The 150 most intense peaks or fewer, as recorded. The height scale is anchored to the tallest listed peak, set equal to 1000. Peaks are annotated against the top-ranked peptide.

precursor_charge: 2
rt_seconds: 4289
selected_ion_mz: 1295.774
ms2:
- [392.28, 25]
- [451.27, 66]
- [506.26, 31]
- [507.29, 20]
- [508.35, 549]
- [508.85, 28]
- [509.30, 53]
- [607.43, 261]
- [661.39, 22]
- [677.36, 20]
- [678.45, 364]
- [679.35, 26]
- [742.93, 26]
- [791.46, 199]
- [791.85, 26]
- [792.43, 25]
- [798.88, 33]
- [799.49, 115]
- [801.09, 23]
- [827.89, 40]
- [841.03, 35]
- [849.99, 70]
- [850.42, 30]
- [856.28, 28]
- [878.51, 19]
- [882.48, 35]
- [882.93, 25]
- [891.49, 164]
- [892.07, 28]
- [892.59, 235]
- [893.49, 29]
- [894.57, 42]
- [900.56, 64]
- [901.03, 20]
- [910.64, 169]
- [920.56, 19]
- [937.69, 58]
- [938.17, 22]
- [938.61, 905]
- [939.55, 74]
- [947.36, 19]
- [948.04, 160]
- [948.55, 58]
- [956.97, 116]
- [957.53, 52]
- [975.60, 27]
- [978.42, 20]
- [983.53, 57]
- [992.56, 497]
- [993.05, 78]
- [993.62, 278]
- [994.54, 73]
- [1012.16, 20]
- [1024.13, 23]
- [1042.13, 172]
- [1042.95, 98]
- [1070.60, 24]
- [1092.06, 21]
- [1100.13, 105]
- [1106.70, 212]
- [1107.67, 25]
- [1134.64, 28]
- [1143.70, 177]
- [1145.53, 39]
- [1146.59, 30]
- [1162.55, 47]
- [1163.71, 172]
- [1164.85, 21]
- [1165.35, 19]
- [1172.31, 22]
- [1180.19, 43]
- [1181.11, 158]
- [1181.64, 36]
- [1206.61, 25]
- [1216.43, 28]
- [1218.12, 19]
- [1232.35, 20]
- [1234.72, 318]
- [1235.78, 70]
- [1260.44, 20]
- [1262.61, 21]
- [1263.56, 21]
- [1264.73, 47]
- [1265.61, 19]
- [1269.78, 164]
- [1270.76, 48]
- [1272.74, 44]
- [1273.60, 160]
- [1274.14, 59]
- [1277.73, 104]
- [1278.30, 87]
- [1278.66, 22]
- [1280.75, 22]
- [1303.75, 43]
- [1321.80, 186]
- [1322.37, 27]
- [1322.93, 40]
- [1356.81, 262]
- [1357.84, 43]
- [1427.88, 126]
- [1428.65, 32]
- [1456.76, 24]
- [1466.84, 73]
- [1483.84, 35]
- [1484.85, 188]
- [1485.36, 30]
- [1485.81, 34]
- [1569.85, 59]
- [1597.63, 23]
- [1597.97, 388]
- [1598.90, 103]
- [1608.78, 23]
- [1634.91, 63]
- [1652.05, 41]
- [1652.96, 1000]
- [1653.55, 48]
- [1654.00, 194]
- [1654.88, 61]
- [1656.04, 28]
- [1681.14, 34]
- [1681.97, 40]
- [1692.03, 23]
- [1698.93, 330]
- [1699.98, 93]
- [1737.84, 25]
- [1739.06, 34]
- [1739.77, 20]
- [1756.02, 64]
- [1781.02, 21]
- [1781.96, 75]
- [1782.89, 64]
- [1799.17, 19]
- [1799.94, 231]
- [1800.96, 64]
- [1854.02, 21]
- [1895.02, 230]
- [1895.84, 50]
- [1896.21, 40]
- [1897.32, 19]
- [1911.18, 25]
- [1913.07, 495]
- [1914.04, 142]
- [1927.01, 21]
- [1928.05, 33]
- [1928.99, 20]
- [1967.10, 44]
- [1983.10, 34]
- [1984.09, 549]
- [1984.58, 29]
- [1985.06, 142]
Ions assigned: 451.27 y1+, 508.35 y2+, 607.43 y3+, 678.45 y4+, 791.46 y5+, 892.59 y6+, 993.62 y7+, 1106.70 y8+, 1269.78 y9+, 1356.81 y10+, 1427.88 y11+, 1652.96 y13+, 1100.13 y15++, 392.28 b1+, 506.26 b2+, 938.61 b3+, 1163.71 b5+, 1234.72 b6+, 1321.80 b7+, 1484.85 b8+, 1597.97 b9+, 799.49 b9++, 1698.93 b10+, 1799.94 b11+, 1913.07 b12+, 956.97 b12++, 1984.09 b13+, 992.56 b13++, 1042.13 b14++, 661.39 y4-NH3+, 975.60 y7-H2O+, 1634.91 y13-H2O+, 920.56 b3-H2O+, 1303.75 b7-H2O+, 1466.84 b8-H2O+, 1681.97 b10-NH3+, 1781.96 b11-H2O+, 1895.02 b12-H2O+, 1967.10 b13-NH3+, 910.64 a3+, 679.35 y4+ 13C, 893.49 y6+ 13C, 939.55 b3+ 13C, 994.54 y7+ 13C, 1107.67 y8+ 13C, 1164.85 b5+ 13C, 1235.78 b6+ 13C, 1270.76 y9+ 13C, 1357.84 y10+ 13C, 1598.90 b9+ 13C, 1699.98 b10+ 13C, 1782.89 b11-H2O+ 13C, 1800.96 b11+ 13C, 1895.84 b12-H2O+ 13C, 1914.04 b12+ 13C
Ranked matches:
1. (tmtpro)-SNK(tmtpro)PQASYLTTLAVGK(tmtpro) - almost certain, 99%
Mods: a TMTpro tag on the N-terminus, a TMTpro tag on K3 and a TMTpro tag on K16; Elemental formula: C98[13C]21H199N23[15N]6O33; Intensity explained: 71%; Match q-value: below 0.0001; From protein: Aminopeptidase N (KY5_7107c, A0A291QL00); Protein positions: 210-225; Organism: Streptomyces formicae; Measured neutral mass: 2589.533 Da

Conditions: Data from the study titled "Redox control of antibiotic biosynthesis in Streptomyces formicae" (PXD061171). organism=Streptomyces formicae. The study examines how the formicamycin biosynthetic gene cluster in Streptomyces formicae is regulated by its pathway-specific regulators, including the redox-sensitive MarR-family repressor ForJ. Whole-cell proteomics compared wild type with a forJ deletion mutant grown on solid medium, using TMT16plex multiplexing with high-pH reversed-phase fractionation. Experimental condition: material: whole-cell biomass; medium: SFM agar; time: 5 days growth. The protease here was trypsin. These are CID spectra acquired on Orbitrap Eclipse. The fragment scans are low resolution (about ±0.5 m/z).